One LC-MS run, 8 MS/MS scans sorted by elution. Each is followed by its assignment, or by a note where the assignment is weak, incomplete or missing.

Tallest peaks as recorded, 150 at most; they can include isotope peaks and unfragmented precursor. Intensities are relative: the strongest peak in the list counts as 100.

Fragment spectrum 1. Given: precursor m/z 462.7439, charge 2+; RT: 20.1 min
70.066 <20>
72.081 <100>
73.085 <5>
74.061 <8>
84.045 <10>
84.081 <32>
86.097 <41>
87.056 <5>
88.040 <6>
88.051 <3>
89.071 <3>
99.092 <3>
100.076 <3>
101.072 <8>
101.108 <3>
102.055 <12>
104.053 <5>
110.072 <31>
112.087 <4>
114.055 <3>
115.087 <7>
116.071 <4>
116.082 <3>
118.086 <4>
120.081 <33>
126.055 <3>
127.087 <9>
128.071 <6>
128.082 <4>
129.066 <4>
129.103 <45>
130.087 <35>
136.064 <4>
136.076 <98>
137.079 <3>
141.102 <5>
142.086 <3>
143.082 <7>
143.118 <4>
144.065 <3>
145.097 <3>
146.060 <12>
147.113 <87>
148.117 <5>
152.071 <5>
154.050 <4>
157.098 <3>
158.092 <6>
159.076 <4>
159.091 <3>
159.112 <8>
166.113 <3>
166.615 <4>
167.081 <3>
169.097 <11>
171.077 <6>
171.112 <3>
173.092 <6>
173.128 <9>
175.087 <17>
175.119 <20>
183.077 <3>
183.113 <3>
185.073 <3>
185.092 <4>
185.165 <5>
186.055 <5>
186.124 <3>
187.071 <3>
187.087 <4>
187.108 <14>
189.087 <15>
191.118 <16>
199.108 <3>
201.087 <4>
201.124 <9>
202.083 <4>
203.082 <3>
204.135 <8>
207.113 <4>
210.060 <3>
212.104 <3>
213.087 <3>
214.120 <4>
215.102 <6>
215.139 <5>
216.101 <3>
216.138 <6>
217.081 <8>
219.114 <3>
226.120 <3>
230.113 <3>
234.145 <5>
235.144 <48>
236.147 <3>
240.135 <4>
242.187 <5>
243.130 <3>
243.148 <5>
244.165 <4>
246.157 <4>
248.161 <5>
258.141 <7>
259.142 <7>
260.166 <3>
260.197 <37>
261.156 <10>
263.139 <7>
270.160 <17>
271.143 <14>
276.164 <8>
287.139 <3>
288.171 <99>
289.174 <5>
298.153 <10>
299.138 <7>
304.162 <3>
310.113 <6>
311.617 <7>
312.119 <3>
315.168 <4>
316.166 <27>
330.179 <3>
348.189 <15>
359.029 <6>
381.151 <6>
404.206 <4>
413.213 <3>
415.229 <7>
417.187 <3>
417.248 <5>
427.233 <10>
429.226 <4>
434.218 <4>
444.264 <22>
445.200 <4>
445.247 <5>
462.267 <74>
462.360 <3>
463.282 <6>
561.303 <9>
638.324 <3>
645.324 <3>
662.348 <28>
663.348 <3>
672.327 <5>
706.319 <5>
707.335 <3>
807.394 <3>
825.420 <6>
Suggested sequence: VYTVNSGGK
P(correct): 0.99
Also possible: -
Molecular formula: C40H65N11O14
Explained intensity: 39%
Taxon: Caenorhabditis elegans
Assigned peaks:
y(1)	147.113
y(2)	204.135
y(3)	261.156
y(4)	348.189
y(6)	561.303
y(7)	662.348
y(8)	825.420
y(8)++	413.213
b(2)	263.139
y(1)-H2O	129.103
y(1)-NH3	130.087
y(2)-H2O	186.124
y(2)-NH3	187.108
y(3)-H2O	243.148
y(4)-H2O	330.179
y(5)-NH3	445.200
y(7)-NH3	645.324
y(8)-H2O	807.394
y(8)-H2O++	404.206
b(4)-H2O	445.247
a(2)	235.144
int. SGG	202.083
int. TVN	315.168
imm V	72.081
imm T	74.061
imm K-NH3	84.081
imm N	87.056
imm K	101.108
imm Y	136.076
imm V isotope	73.085
imm Y isotope	137.079
y(1) isotope	148.117
a(2) isotope	236.147
y(7) isotope	663.348

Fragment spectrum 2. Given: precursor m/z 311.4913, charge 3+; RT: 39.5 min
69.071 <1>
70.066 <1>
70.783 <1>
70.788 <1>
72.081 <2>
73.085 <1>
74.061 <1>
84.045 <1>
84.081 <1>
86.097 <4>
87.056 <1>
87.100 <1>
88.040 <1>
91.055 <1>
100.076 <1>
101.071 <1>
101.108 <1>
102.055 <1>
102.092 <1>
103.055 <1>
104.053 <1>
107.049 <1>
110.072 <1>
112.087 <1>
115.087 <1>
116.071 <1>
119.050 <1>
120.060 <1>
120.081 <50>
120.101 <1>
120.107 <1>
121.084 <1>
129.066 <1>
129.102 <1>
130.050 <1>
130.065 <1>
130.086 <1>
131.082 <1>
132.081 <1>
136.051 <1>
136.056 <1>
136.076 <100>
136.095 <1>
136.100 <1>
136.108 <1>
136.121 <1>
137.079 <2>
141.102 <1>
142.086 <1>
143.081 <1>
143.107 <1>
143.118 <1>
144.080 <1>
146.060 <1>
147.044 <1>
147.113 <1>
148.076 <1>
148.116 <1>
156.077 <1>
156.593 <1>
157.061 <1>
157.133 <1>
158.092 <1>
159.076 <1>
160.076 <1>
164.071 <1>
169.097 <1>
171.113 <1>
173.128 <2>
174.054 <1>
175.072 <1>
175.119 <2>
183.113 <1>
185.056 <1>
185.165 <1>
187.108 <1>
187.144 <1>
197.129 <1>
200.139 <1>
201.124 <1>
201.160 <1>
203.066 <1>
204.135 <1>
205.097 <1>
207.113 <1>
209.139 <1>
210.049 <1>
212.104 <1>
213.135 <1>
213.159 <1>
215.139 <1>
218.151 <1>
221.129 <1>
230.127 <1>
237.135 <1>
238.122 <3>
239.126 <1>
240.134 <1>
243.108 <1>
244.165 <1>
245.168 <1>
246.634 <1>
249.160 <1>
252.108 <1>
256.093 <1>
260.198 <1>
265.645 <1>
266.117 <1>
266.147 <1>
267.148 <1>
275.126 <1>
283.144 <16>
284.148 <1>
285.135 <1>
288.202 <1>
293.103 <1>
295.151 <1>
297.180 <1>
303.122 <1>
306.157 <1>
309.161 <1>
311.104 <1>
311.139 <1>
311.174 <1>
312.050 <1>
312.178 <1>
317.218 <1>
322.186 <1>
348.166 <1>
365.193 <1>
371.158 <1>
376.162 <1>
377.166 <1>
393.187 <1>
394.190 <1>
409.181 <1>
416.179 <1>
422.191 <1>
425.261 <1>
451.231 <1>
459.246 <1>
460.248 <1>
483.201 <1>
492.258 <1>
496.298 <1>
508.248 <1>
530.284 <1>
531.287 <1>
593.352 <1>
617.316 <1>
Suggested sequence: SLDSAFHR
P(correct): 0.60
Also possible: -
Assigned peaks:
y(1)	175.119
y(2)++	156.593
y(3)	459.246
y(3)++	230.127
y(4)	530.284
y(4)++	265.645
y(5)	617.316
y(5)++	309.161
b(2)	201.124
y(1)-NH3	158.092
y(2)-NH3	295.151
b(2)-H2O	183.113
a(2)	173.128
imm L/I	86.097
imm D	88.040
imm H	110.072
imm R-NH3	112.087
imm F	120.081
imm L/I isotope	87.100
imm F isotope	121.084
y(4)++ isotope	266.147
y(3) isotope	460.248
y(4) isotope	531.287

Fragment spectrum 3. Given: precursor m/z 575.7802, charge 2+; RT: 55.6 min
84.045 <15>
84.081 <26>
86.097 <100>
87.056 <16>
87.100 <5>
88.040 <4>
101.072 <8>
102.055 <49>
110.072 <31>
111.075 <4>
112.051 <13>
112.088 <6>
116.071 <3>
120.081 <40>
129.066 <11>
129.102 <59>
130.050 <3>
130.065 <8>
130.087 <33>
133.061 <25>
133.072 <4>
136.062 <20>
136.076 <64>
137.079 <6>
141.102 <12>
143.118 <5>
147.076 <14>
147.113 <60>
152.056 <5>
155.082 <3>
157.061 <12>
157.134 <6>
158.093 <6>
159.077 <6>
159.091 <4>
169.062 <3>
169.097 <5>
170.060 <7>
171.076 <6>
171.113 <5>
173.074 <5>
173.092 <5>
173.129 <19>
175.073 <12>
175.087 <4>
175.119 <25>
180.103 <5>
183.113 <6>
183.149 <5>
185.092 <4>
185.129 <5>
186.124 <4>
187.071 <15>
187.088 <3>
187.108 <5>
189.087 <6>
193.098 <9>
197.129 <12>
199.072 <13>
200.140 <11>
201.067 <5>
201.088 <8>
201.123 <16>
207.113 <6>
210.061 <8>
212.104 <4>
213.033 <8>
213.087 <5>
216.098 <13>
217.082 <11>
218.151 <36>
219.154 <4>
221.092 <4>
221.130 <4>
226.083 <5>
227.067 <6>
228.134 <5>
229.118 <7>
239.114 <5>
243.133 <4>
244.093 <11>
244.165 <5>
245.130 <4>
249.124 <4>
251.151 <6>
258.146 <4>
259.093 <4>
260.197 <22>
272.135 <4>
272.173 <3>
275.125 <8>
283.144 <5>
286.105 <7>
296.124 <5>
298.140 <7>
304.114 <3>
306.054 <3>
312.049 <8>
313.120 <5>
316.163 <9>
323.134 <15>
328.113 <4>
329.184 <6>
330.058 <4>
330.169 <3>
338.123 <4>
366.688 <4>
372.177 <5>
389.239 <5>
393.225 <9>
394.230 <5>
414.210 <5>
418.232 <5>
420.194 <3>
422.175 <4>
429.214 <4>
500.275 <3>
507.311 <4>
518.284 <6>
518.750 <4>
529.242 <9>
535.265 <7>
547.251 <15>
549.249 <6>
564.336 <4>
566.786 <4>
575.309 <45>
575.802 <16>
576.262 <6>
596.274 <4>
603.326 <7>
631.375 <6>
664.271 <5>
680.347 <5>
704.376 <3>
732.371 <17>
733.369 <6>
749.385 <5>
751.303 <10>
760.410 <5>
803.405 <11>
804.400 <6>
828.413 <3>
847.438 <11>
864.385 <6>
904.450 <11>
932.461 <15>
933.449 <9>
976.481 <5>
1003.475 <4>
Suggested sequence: SSESEIEELK
P(correct): 0.99
Also possible: -
Molecular formula: C47H79N11O22
Explained intensity: 30%
Taxon: Caenorhabditis elegans
Assigned peaks:
y(1)	147.113
y(2)	260.197
y(3)	389.239
y(4)	518.284
y(5)	631.375
y(6)	760.410
y(7)	847.438
y(8)	976.481
b(2)	175.073
b(3)	304.114
y(1)-H2O	129.102
y(1)-NH3	130.087
y(4)-H2O	500.275
b(2)-H2O	157.061
b(3)-H2O	286.105
a(2)	147.076
int. SEI	330.169
int. EIE	372.177
imm E-H2O	84.045
imm K-NH3	84.081
imm L/I	86.097
imm E	102.055
imm L/I isotope	87.100
Likely co-fragmented peptide: RDFLAEAEAK (2+, m/z 575.30): y(2) 218.151, b(2) 272.135, y(4) 418.232, b(5) 603.326, b(6) 732.371, b(7) 803.405

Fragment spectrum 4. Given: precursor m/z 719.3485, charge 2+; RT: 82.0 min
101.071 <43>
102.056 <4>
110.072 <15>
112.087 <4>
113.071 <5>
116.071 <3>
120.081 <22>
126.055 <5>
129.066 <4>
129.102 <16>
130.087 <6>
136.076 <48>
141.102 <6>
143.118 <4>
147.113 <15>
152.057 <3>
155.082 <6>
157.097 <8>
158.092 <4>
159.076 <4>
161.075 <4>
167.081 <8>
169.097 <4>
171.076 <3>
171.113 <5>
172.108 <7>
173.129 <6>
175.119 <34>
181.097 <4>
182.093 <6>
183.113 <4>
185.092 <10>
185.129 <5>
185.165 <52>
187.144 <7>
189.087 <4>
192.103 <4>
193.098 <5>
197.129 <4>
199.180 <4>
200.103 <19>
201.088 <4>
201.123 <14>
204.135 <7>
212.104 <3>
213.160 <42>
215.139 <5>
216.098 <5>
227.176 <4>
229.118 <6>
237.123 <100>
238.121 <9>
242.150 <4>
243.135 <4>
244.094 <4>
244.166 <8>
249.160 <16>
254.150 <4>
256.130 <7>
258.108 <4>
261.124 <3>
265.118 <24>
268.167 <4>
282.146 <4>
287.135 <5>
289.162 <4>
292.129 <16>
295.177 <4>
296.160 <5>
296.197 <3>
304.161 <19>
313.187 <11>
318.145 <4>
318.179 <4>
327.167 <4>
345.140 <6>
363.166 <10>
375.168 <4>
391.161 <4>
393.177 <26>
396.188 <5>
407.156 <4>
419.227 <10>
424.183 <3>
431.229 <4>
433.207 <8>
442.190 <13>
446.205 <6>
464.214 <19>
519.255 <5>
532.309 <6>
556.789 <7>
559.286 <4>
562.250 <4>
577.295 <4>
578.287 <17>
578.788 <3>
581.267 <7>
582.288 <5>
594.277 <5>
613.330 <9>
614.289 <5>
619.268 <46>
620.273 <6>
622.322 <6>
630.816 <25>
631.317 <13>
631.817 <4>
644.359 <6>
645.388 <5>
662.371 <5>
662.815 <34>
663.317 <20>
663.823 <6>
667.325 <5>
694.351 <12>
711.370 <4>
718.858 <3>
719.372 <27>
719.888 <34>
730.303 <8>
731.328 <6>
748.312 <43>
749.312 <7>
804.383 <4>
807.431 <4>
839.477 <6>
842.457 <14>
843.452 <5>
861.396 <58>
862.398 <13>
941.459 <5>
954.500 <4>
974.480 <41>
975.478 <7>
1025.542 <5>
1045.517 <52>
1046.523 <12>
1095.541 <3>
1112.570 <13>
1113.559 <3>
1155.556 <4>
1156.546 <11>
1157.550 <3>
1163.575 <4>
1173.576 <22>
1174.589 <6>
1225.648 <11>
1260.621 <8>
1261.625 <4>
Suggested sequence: TYQALLEGEEER
P(correct): 0.99
Also possible: -
Molecular formula: C61H96N16O24
Explained intensity: 49%
Taxon: Caenorhabditis elegans
Assigned peaks:
y(1)	175.119
y(2)	304.161
y(3)	433.207
y(4)	562.250
y(5)	619.268
y(6)	748.312
y(7)	861.396
y(8)	974.480
y(9)	1045.517
y(10)	1173.576
b(2)	265.118
b(3)	393.177
b(4)	464.214
b(5)	577.295
y(1)-NH3	158.092
y(2)-NH3	287.135
y(6)-H2O	730.303
y(10)-H2O	1155.556
y(10)-NH3	1156.546
y(10)-H2O++	578.287
b(3)-H2O	375.168
b(4)-H2O	446.205
b(5)-H2O	559.286
a(2)	237.123
int. QA-CO	172.108
int. AL	185.129
int. LL-CO	199.180
int. QA	200.103
int. LE-CO	215.139
int. LL	227.176
int. LE	243.135
int. YQ	292.129
int. QAL	313.187
int. YQA	363.166
imm Q	101.071
imm E	102.056
imm R-NH3	112.087
imm Y	136.076
y(10)-H2O++ isotope	578.788
y(5) isotope	620.273
y(6) isotope	749.312
y(7) isotope	862.398
y(8) isotope	975.478
y(9) isotope	1046.523
y(10)-NH3 isotope	1157.550
y(10) isotope	1174.589

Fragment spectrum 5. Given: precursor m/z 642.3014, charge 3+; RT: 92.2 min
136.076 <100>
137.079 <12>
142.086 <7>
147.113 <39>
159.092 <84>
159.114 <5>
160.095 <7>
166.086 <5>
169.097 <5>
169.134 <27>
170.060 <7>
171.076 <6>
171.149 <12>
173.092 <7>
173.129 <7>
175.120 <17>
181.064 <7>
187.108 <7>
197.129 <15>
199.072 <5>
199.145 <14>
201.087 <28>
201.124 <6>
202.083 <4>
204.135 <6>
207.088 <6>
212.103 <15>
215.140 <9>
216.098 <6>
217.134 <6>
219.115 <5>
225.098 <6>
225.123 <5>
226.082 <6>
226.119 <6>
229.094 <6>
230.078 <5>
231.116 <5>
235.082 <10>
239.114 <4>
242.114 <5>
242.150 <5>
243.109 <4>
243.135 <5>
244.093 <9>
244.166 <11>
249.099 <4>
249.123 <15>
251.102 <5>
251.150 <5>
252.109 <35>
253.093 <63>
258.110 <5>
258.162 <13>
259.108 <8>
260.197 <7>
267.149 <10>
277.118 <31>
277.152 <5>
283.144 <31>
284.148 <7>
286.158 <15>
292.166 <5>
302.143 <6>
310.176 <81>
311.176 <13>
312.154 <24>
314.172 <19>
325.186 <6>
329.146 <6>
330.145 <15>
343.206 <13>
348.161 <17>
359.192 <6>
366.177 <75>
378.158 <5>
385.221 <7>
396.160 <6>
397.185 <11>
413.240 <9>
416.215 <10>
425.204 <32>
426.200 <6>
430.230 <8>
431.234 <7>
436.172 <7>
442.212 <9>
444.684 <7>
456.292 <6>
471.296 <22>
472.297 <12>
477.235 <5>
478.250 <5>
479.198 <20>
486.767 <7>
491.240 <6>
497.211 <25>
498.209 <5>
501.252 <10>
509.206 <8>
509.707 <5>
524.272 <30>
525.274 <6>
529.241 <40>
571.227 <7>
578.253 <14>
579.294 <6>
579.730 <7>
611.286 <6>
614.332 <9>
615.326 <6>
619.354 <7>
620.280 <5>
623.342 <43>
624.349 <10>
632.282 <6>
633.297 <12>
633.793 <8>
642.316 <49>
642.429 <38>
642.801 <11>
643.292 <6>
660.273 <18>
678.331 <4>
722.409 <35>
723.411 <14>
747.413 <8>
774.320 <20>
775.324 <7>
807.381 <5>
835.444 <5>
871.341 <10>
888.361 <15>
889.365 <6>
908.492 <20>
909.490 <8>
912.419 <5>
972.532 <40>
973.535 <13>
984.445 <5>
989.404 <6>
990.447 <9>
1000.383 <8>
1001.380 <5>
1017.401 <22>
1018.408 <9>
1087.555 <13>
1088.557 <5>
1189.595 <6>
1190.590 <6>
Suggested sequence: HNSGTYNNEWVVVDYK
P(correct): 0.99
Also possible: -
Molecular formula: C86H121N23O28
Explained intensity: 47%
Taxon: Caenorhabditis elegans
Assigned peaks:
y(1)	147.113
y(2)	310.176
y(3)	425.204
y(4)	524.272
y(5)	623.342
y(6)	722.409
y(7)	908.492
b(2)	252.109
b(4)	396.160
b(5)	497.211
b(6)	660.273
b(7)	774.320
b(8)	888.361
b(8)++	444.684
b(9)	1017.401
b(9)++	509.206
y(2)-H2O	292.166
b(2)-NH3	235.082
b(5)-H2O	479.198
b(8)-NH3	871.341
b(8)-NH3++	436.172
b(9)-NH3	1000.383
a(6)	632.282
a(9)	989.404
int. VV-CO	171.149
int. VV	199.145
int. NS	202.083
int. NE-CO	216.098
int. NE-H2O	226.082
int. NN	229.094
int. NE	244.093
int. WV-CO	258.162
int. WV	286.158
int. VVD	314.172
int. WVV	385.221
int. VVVD	413.240
int. VVDY	477.235
int. NEWV	529.241
imm Y	136.076
imm W	159.092
imm Y isotope	137.079
imm W isotope	160.095
y(2) isotope	311.176
b(9)++ isotope	509.707
y(4) isotope	525.274
y(5) isotope	624.349
y(6) isotope	723.411
b(7) isotope	775.324
b(8) isotope	889.365
y(7) isotope	909.490
b(9)-NH3 isotope	1001.380
b(9) isotope	1018.408

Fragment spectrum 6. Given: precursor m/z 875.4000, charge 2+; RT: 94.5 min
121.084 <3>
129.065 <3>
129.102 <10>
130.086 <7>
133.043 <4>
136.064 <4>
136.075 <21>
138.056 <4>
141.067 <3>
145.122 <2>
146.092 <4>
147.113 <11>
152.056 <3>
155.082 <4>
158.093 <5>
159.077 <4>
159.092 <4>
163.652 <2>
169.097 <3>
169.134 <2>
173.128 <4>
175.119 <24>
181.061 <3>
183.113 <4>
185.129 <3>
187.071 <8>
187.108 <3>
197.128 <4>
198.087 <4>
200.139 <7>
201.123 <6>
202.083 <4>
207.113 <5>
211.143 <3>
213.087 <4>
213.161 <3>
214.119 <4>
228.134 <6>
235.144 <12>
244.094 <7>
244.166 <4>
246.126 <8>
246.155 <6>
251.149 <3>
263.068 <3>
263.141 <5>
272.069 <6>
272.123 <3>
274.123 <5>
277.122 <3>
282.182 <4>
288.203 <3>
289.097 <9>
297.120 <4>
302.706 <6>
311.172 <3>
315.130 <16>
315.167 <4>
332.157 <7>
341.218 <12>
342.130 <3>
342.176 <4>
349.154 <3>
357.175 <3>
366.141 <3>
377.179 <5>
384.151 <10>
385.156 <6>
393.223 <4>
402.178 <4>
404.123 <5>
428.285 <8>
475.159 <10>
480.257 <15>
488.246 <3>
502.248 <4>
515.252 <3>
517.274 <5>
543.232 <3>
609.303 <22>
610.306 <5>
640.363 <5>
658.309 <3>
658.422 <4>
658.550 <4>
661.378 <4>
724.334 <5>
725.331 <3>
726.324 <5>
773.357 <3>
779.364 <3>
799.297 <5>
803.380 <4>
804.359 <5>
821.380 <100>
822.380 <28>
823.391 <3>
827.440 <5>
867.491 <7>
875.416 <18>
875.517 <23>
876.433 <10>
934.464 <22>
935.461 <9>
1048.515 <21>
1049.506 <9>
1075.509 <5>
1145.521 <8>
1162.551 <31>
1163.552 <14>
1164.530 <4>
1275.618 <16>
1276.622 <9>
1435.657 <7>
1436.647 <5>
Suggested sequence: ADQC(cam)LNNLPDESFAR
P(correct): 0.99
Also possible: -
Molecular formula: C72H112N22O27S
Explained intensity: 56%
Taxon: Caenorhabditis elegans
Assigned peaks:
y(1)	175.119
y(2)	246.155
y(3)	393.223
y(4)	480.257
y(5)	609.303
y(6)	724.334
y(7)	821.380
y(8)	934.464
y(9)	1048.515
y(10)	1162.551
y(11)	1275.618
y(12)	1435.657
b(2)	187.071
b(3)	315.130
b(4)	475.159
y(1)-NH3	158.093
y(7)-H2O	803.380
y(7)-NH3	804.359
y(10)-NH3	1145.521
y(13)-H2O++	773.357
b(3)-H2O	297.120
b(7)-NH3	799.297
a(2)	159.077
int. LN-CO	200.139
int. LP	211.143
int. PD	213.087
int. LN	228.134
int. DQ	244.094
int. C(cam)L-CO	246.126
int. C(cam)L	274.123
int. QC(cam)	289.097
int. PDE	342.130
int. LNN	342.176
int. QC(cam)L	402.178
int. DQC(cam)	404.123
imm C(cam)	133.043
y(5) isotope	610.306
y(6) isotope	725.331
y(7) isotope	822.380
y(7) 2nd isotope	823.391
y(8) isotope	935.461
y(10) isotope	1163.552
y(11) isotope	1276.622

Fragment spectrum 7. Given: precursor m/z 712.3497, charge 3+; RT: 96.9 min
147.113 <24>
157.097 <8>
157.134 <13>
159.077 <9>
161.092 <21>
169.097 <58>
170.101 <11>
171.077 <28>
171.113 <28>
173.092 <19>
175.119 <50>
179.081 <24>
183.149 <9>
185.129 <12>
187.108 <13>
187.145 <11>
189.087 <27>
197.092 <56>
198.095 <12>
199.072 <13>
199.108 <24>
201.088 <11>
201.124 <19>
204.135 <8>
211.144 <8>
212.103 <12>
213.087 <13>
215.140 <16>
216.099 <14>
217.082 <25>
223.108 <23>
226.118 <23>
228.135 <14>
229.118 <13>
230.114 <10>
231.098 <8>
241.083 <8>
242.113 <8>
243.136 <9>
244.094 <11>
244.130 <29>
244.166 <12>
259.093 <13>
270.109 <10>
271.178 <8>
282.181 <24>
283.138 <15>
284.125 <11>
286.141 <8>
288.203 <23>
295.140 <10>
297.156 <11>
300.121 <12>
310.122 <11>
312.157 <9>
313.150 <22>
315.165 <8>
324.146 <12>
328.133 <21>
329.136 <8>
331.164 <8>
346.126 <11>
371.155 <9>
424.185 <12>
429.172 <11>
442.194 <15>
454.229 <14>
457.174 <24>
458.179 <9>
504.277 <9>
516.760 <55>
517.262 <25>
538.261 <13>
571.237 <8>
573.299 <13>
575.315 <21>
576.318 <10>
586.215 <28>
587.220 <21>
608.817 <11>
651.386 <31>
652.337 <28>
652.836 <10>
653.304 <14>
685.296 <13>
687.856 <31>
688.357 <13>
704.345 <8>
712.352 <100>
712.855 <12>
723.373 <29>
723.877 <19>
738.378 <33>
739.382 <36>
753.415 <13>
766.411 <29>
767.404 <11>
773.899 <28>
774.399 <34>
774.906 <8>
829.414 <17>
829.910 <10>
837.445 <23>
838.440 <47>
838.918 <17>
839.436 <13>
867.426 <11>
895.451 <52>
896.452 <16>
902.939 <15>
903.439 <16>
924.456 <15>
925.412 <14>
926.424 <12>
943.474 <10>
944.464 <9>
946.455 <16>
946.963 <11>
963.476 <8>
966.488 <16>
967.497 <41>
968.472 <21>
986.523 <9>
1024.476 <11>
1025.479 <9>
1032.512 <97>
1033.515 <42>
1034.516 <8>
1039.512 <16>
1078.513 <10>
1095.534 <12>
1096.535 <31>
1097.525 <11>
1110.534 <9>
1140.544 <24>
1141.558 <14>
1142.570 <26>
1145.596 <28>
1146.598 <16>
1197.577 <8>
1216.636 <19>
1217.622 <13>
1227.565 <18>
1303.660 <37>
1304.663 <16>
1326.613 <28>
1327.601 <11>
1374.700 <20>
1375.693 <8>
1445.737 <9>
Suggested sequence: AATSEETAASAIHEDSLYIR
P(correct): 0.99
Also possible: -
Molecular formula: C90H143N25O35
Explained intensity: 41%
Assigned peaks:
y(1)	175.119
y(2)	288.203
y(5)	651.386
y(6)	766.411
y(7)	895.451
y(8)	1032.512
y(8)++	516.760
y(9)	1145.596
y(9)++	573.299
y(10)	1216.636
y(10)++	608.817
y(11)	1303.660
y(11)++	652.337
y(12)	1374.700
y(12)++	687.856
y(13)	1445.737
y(13)++	723.373
y(14)++	773.899
y(16)++	902.939
y(17)++	946.455
b(3)	244.130
b(4)	331.164
y(2)-NH3	271.178
y(15)-H2O++	829.414
b(3)-H2O	226.118
b(4)-H2O	313.150
b(5)-H2O	442.194
b(6)-H2O	571.237
precursor+++	712.352
int. AAS-H2O	212.103
int. AAS	230.114
int. SEE	346.126
y(8)++ isotope	517.262
y(11)++ isotope	652.836
y(12)++ isotope	688.357
y(13)++ isotope	723.877
y(14)++ isotope	774.399
y(14)++ 2nd isotope	774.906
y(15)-H2O++ isotope	829.910
y(7) isotope	896.452
y(16)++ isotope	903.439
y(17)++ isotope	946.963
y(8) isotope	1033.515
y(8) 2nd isotope	1034.516
y(9) isotope	1146.598
y(11) isotope	1304.663
y(12) isotope	1375.693

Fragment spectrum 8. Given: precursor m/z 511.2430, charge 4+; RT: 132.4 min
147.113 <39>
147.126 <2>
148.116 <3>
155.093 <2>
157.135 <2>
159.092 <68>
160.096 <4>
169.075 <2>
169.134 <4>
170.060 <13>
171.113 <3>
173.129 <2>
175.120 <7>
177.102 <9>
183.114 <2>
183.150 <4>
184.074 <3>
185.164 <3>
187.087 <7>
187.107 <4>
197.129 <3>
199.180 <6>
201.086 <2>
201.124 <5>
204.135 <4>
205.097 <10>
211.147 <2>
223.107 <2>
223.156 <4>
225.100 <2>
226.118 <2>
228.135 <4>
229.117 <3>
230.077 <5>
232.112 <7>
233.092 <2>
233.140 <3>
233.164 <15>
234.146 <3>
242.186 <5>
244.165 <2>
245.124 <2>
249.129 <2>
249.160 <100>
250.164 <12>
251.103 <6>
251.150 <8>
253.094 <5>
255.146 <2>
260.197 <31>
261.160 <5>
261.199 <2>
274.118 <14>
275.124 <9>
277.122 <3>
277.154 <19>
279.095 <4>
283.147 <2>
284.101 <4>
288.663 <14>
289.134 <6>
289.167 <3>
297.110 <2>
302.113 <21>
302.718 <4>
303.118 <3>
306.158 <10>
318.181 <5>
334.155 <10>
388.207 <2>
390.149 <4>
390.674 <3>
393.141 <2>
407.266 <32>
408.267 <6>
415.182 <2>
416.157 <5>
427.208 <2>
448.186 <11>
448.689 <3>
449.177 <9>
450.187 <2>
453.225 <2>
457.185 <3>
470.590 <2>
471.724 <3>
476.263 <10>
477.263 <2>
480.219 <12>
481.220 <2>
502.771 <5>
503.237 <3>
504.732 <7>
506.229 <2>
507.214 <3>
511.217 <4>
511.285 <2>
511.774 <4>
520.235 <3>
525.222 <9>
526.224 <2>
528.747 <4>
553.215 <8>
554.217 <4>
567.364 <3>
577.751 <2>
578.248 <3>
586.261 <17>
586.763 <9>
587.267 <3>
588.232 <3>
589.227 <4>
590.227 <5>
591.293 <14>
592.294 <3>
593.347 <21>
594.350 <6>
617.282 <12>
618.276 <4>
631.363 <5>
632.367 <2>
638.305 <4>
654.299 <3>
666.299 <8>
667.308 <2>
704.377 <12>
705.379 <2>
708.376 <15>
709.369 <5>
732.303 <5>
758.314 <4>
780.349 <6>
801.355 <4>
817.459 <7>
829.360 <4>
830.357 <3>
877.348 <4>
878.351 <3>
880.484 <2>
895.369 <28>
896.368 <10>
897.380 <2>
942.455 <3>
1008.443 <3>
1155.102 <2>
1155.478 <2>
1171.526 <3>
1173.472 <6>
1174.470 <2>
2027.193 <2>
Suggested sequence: YIYDHHLNDYDWFLK
P(correct): 0.99
Also possible: -
Molecular formula: C99H128N22O26
Explained intensity: 60%
Taxon: Caenorhabditis elegans
Assigned peaks:
y(1)	147.113
y(2)	260.197
y(3)	407.266
y(3)++	204.135
y(4)	593.347
y(5)	708.376
b(2)	277.154
b(6)	829.360
b(6)++	415.182
b(6)+++	277.122
b(7)	942.455
b(7)++	471.724
b(8)++	528.747
b(9)	1171.526
b(9)++	586.261
y(2)-H2O	242.186
y(4)-NH3++	288.663
y(6)-H2O++	427.208
b(8)-NH3++	520.235
b(9)-NH3++	577.751
a(2)	249.160
int. HL-CO	223.156
int. DH-CO	225.100
int. LN	228.135
int. ND	230.077
int. FL-CO	233.164
int. YD-CO	251.103
int. HL	251.150
int. DH	253.094
int. FL	261.160
int. DW-CO	274.118
int. HH	275.124
int. YD	279.095
int. DW	302.113
int. WF-CO	306.158
int. WF	334.155
int. HHL	388.207
int. DHH	390.149
int. NDY	393.141
int. YDH	416.157
int. HLND	480.219
int. DHHL	503.237
int. YDHH	553.215
imm W	159.092
y(1) isotope	148.116
imm W isotope	160.096
a(2) isotope	250.164
y(2) isotope	261.199
y(4)-NH3++ isotope	289.167
int. DW isotope	303.118
y(3) isotope	408.267
int. HLND isotope	481.220
int. YDHH isotope	554.217
b(9)-NH3++ isotope	578.248
b(9)++ isotope	586.763
b(9)++ 2nd isotope	587.267
y(4) isotope	594.350
b(6) isotope	830.357

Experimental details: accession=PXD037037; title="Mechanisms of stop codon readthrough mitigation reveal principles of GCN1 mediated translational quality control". The study's record names Caenorhabditis elegans and Homo sapiens. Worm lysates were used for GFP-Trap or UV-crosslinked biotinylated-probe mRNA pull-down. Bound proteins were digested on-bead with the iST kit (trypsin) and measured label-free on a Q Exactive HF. Proteolysis: trypsin. Note that the data were acquired on Q Exactive HF with HCD fragmentation.